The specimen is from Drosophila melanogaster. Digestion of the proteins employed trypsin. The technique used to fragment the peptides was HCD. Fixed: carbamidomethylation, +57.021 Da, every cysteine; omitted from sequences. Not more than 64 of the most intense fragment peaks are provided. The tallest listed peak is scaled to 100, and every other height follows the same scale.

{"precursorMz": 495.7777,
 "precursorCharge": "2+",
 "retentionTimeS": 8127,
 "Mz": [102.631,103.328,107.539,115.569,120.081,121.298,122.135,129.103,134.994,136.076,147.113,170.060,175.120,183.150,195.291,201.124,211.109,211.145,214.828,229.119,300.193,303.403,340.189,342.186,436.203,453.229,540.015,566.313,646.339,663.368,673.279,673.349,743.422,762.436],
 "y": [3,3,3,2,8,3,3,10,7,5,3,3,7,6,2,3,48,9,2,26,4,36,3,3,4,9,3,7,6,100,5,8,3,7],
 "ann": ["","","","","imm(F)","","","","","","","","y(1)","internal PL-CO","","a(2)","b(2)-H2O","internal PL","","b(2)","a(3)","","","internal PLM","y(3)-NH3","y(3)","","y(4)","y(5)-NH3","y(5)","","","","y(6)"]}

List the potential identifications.
- [+42.0106]-SVVPLMFR [very strong, 99%]

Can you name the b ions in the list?
b2.